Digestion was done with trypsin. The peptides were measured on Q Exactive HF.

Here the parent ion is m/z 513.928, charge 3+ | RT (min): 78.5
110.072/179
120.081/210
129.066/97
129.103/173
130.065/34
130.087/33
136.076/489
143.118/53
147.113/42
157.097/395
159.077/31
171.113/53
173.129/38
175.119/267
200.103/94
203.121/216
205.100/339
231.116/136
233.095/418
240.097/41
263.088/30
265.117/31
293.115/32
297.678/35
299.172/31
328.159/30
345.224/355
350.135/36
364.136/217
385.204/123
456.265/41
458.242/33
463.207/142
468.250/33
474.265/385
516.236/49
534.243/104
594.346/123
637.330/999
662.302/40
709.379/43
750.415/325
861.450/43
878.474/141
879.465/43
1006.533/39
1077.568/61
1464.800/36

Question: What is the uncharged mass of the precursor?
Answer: 1538.762 Da, where the mass equals 3 times (m/z − 1.00728).

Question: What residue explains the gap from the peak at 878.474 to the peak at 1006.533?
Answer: The step is 128.059; glutamine (Q) has residue mass 128.059 and matches it.

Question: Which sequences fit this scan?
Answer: TMMVAQQLYEGIR
Certainty: 0.99

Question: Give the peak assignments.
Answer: 136.076 -> imm Y, 143.118 -> int. VA-CO, 171.113 -> int. VA, 175.119 -> y1, 200.103 -> int. AQ, 203.121 -> int. MV-CO, 205.100 -> a2, 231.116 -> int. MV, 233.095 -> b2, 263.088 -> int. MM, 265.117 -> int. YE-CO, 293.115 -> int. YE, 299.172 -> int. VAQ, 328.159 -> int. AQQ, 345.224 -> y3, 350.135 -> int. YEG, 364.136 -> b3, 463.207 -> b4, 474.265 -> y4, 516.236 -> b5-H2O, 534.243 -> b5, 637.330 -> y5, 662.302 -> b6, 750.415 -> y6, 861.450 -> y7-NH3, 878.474 -> y7, 1006.533 -> y8, 1077.568 -> y9

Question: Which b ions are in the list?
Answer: b2, b3, b4, b5 and b6.

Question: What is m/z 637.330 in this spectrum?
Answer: Peak at m/z 637.330, assigned y5: the last 5 residues (YEGIR), charge 1+.

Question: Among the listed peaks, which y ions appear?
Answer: y1, y3, y4, y5, y6, y7, y8 and y9.